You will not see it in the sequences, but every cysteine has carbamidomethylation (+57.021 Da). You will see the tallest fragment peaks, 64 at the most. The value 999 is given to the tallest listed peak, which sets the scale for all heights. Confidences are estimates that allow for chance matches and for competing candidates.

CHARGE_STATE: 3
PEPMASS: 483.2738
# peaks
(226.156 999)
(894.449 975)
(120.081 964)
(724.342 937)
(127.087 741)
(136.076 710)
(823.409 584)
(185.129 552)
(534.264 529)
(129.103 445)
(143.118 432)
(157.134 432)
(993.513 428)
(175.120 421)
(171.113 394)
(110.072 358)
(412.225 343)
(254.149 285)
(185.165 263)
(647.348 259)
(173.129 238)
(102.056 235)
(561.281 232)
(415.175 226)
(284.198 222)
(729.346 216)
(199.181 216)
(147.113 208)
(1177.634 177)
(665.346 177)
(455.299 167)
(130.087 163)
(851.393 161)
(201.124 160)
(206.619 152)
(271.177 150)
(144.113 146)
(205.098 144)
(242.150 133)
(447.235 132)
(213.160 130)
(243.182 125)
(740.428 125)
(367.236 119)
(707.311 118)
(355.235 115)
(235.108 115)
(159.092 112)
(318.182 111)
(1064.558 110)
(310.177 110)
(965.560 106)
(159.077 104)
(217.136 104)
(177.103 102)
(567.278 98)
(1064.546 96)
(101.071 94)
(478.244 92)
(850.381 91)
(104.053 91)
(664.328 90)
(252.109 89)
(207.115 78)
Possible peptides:
1) K[Carbamyl]VLAVAVYNHYK (confidence 70%)
2) [Carbamyl]-KVLAVAVYNHYK (confidence 15%)
The doubt is over which residue is modified.
Taxon: Enterobacter cloacae | Measured neutral mass: 1446.800 Da
Peak identities, assuming the first: imm. H 110.072, b2-18^2 127.087, y1-18 129.103, y1-17 130.087, imm. Y 136.076, internal AV-28 143.118, a1 144.113, y1 147.113, internal LA-28 157.134, internal AV 171.113, internal LA 185.129, internal VL-28 185.165, internal VL 213.160, internal AVA 242.150, a2 243.182, internal NH 252.109, b2-17 254.149, b2 271.177, internal VLA 284.198, y2 310.177, internal LAVA 355.235, b3-17 367.236, internal YNH 415.175, y3 447.235, b4 455.299, y4 561.281, y5-17 707.311, y5 724.342, y6 823.409, y7 894.449, y8 993.513, y9 1064.558, y10 1177.634

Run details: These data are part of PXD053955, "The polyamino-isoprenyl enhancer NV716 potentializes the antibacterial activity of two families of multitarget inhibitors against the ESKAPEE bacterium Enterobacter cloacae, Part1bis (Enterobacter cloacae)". Organism of origin: Enterobacter cloacae. Sample details: strain: ATCC 23355; material: cell lysate; extract: streptavidin enrichment of click-labelled proteins. Proteins were proteolysed with trypsin. Measured on Q Exactive Plus. Peaks come from MaxQuant's processed lists, in which most multiply charged fragments are given as 1+.